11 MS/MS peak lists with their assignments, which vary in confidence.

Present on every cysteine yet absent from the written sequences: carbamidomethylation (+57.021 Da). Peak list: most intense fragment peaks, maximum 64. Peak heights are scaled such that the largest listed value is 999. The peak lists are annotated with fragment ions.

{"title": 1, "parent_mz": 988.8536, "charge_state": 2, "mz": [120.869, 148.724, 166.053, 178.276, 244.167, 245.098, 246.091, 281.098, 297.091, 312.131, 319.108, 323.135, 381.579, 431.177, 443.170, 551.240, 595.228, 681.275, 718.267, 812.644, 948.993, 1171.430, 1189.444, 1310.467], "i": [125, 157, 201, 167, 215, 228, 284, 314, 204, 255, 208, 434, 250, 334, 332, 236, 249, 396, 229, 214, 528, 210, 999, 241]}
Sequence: none found

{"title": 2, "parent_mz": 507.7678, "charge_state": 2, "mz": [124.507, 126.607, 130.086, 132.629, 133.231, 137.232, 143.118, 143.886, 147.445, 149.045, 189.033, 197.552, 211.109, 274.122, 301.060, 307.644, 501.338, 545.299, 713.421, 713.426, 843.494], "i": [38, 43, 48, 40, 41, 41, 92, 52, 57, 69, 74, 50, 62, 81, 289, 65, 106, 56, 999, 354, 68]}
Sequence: no confident match

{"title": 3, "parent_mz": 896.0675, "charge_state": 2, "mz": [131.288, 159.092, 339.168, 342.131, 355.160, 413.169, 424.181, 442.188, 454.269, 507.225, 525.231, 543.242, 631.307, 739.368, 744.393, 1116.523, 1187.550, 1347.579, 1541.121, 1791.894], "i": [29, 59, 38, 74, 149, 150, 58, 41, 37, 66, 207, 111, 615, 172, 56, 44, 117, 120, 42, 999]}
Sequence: unassigned

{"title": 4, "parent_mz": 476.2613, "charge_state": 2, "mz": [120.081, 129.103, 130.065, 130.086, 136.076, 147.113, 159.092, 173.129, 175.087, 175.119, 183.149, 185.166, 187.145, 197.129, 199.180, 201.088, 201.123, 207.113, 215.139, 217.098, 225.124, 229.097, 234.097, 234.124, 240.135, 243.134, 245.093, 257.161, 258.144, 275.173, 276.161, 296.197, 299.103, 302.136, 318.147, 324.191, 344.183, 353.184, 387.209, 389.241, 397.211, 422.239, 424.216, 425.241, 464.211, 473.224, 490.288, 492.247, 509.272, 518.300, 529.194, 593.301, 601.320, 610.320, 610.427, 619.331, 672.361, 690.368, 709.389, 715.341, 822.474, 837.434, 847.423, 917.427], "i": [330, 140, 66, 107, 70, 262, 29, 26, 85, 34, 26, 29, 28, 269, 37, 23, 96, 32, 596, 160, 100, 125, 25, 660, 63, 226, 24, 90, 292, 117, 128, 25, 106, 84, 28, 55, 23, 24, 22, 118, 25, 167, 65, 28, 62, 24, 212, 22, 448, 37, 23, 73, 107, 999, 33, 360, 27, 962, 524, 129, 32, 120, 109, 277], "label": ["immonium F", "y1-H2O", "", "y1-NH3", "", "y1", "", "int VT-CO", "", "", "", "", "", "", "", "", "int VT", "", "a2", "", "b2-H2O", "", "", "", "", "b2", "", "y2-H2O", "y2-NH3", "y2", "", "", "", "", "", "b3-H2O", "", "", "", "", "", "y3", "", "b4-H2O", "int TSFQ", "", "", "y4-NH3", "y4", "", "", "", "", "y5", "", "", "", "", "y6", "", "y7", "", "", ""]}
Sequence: ELVTSFQK
Chance of being right: 99%
Runners-up: n/a
Molecular formula: C43H70N10O14

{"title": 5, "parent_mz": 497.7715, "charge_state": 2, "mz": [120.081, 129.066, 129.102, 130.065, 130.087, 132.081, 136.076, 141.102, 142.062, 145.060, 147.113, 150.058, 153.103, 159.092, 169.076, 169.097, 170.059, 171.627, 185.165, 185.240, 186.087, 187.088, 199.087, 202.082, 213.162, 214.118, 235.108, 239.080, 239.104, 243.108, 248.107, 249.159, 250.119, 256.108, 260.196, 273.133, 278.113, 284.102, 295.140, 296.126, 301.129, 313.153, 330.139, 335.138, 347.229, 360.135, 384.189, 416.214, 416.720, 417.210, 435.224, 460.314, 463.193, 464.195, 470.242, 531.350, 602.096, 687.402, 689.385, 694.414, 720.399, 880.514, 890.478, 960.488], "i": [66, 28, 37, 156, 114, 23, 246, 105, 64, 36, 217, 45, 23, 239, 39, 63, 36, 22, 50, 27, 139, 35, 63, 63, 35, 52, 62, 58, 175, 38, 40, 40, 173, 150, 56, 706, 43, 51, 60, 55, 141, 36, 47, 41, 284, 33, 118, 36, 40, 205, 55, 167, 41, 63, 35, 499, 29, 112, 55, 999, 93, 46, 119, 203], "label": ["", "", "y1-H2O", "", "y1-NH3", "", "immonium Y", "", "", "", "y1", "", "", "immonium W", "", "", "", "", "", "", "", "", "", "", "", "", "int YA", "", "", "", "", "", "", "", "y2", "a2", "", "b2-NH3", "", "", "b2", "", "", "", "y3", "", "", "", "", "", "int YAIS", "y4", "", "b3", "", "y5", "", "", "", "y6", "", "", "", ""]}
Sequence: NWYAISIK
Chance of being right: 95%
Runners-up: n/a
Molecular formula: C48H71N11O12

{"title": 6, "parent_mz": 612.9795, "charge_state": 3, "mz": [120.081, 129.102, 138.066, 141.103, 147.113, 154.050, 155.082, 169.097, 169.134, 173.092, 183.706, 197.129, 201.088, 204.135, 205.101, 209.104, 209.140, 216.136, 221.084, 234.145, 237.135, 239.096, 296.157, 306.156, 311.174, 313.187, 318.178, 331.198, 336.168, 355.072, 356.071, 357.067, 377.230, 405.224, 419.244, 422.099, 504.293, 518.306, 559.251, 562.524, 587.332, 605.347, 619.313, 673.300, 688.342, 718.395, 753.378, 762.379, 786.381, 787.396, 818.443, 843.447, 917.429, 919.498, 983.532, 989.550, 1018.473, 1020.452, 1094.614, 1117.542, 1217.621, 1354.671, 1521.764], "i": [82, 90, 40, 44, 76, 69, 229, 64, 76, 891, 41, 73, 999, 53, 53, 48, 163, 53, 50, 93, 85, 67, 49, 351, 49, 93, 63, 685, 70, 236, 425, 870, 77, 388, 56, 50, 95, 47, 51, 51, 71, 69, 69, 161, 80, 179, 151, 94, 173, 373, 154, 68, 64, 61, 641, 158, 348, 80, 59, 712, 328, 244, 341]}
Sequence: unassigned

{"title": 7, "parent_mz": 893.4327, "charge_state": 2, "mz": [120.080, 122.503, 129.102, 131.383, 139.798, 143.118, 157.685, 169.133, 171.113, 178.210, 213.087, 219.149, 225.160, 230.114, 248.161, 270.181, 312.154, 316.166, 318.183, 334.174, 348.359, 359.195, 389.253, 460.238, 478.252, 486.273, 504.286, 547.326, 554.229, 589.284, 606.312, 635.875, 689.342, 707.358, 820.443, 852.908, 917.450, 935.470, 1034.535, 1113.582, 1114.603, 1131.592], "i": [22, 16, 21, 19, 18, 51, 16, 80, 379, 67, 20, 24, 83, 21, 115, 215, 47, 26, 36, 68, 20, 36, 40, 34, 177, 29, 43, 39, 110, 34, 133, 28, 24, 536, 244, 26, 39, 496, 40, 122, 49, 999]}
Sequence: not identified

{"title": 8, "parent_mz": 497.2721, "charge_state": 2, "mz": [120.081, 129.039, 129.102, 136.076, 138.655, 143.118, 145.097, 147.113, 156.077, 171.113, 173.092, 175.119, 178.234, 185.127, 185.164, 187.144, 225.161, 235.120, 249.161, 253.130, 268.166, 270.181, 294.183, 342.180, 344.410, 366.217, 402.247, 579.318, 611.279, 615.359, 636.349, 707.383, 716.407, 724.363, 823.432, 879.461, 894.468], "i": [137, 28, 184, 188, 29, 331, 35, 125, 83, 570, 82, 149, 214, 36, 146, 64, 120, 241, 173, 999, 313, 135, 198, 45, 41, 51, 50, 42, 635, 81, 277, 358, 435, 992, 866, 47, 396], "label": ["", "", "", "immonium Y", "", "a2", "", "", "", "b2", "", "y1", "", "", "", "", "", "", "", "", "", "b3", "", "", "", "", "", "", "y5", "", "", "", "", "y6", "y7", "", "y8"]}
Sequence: VAVLDGTYR
Chance of being right: 90%
Runners-up: n/a
Molecular formula: C44H72N12O14

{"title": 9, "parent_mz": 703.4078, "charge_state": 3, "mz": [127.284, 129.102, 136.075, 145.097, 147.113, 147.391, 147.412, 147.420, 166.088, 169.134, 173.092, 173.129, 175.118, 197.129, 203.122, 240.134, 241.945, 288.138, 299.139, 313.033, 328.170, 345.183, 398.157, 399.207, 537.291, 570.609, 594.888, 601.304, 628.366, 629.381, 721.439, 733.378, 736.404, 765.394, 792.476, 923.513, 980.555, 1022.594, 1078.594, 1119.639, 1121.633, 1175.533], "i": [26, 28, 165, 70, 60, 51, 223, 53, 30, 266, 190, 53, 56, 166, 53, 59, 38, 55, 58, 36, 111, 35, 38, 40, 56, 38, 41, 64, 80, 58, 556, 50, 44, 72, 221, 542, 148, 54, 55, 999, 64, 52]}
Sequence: unknown

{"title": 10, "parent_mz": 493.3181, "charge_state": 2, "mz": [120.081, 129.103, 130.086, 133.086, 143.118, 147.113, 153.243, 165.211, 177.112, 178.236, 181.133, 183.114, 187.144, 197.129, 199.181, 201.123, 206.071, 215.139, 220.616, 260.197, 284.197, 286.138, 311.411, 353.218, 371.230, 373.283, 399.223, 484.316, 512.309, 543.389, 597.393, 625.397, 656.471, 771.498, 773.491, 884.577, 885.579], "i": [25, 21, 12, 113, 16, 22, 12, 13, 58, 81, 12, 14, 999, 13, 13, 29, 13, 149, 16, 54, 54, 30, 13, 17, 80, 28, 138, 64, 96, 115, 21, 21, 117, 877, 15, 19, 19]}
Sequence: no peptide assigned

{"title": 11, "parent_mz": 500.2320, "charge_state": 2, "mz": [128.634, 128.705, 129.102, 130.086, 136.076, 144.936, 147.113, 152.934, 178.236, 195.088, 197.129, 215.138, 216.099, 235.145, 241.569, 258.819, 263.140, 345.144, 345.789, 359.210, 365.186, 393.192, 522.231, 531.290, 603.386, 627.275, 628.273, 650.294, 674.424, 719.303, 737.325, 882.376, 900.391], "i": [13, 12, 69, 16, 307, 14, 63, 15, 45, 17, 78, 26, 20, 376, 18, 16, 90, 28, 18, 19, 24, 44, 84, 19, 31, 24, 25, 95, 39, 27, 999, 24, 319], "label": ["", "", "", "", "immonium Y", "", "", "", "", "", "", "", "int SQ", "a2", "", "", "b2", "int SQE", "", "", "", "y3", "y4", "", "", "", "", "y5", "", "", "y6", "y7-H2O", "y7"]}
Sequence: VYSQEMSR
Chance of being right: 95%
Runners-up: n/a
Molecular formula: C41H66N12O15S
From protein: Cell cycle control protein 50A isoform X1 (LOC113502967, A0A7E5WIM2)

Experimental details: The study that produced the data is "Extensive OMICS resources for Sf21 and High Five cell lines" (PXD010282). The study's record names Spodoptera frugiperda and Trichoplusia ni. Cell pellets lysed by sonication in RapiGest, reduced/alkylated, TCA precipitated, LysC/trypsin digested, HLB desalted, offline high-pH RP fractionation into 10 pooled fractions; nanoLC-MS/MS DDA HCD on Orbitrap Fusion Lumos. The peptides result from digestion with trypsin. Multiply charged fragments may be listed at their singly charged m/z, since the data were charge-deconvoluted.